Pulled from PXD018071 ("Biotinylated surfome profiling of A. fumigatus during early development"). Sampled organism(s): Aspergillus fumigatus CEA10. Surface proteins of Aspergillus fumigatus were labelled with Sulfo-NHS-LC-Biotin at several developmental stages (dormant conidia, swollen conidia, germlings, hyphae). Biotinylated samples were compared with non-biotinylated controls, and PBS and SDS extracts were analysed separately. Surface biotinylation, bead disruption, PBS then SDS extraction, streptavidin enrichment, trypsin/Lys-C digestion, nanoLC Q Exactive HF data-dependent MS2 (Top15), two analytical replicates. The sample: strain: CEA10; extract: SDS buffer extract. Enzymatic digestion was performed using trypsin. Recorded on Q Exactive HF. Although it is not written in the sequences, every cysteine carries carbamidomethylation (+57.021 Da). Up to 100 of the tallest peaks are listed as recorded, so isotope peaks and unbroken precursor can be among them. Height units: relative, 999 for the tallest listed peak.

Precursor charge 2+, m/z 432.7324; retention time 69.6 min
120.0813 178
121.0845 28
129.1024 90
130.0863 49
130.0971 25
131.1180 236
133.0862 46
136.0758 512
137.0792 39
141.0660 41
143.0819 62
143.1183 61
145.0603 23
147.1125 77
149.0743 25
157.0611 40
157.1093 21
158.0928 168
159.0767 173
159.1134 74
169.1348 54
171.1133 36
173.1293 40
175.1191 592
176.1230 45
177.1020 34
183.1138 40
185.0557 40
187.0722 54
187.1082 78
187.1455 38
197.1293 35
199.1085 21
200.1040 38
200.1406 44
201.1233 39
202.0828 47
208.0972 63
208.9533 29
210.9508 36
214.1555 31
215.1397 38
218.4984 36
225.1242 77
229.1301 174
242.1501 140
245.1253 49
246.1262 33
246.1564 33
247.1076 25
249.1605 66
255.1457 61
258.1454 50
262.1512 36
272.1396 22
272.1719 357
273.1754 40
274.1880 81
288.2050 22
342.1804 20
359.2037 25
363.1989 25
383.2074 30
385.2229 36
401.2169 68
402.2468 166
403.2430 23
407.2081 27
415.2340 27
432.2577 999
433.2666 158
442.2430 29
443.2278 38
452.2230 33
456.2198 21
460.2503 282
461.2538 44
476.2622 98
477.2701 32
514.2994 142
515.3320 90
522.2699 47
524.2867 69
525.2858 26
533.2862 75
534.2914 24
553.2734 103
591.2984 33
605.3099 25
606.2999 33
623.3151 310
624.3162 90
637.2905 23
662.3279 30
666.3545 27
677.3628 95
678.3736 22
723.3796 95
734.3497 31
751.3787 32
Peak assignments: 175.1191 -> y1; 262.1512 -> y2; 363.1989 -> y3; 460.2503 -> y4; 623.3151 -> y5; 751.3787 -> y6; 242.1501 -> b2; 157.1093 -> y1-H2O; 158.0928 -> y1-NH3; 245.1253 -> y2-NH3; 442.2430 -> y4-H2O; 443.2278 -> y4-NH3; 605.3099 -> y5-H2O; 734.3497 -> y6-NH3; 225.1242 -> b2-NH3; 214.1555 -> a2; 136.0758 -> Imm-Y; 137.0792 -> Imm-Y+i; 176.1230 -> y1+i; 461.2538 -> y4+i; 624.3162 -> y5+i
Candidate peptides:
- LQYPTSR - 0.99
PTMs: none
Elemental formula: C38H61N11O12
Monoisotopic mass: 863.4501 Da
Error: +0.2 ppm
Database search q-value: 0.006
Protein: Uncharacterized protein AFUA_6G02800 (AFUA_6G02800, Q4WCX9)
Organism: Aspergillus fumigatus
Precursor neutral mass: 863.450 Da